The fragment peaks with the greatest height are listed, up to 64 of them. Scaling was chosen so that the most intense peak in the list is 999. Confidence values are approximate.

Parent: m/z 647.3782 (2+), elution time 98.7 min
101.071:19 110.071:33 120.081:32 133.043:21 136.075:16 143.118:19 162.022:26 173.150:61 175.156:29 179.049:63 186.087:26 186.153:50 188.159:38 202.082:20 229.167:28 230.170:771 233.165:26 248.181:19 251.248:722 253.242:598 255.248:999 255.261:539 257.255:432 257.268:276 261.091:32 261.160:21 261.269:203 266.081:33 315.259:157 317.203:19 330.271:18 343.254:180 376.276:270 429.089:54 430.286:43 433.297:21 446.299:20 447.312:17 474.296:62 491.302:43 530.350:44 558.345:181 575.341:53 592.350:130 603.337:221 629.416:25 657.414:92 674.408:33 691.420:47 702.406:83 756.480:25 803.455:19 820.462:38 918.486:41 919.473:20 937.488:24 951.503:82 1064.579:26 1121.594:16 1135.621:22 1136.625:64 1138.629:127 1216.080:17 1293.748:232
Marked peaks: 376.28 is y1 +K[TMT6plex]; 491.30 is y2 +D; 592.35 is y3 +T; 691.42 is y4 +V; 820.46 is y5 +E; 951.50 is y6 +M; 343.25 is b1 +[TMT6plex]-I; 474.30 is b2 +M; 603.34 is b3 +E; 702.41 is b4 +V; 803.46 is b5 +T; 918.49 is b6 +D; 315.26 is a1; 446.30 is a2; 575.34 is a3; 674.41 is a4; 1293.75 is prec; 230.17 is whole tag
Proposed peptides:
  [TMT6plex]-IMEVTDK[TMT6plex] (prob. 99%)
Modifications: a TMT 6/10/11-plex tag on the N-terminus and a TMT 6/10/11-plex tag on K7
Elemental formula: C51[13C]8H102N10[15N]2O17S
Explained intensity: 32%
Neutral mass: 1292.742 Da
Specificity: one end was not made by the enzyme

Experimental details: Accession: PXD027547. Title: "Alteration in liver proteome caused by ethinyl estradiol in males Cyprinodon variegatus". Organism of origin: Cyprinodon variegatus. Conditions of this sample: run type: fraction series; material: liver; sex: male; TMT mix: 5 ethinyl estradiol 100 ng/L pools and 5 solvent control (DMSO) pools; time: 7 days exposure. Digestion: trypsin. The peptides were measured on LTQ Orbitrap Elite.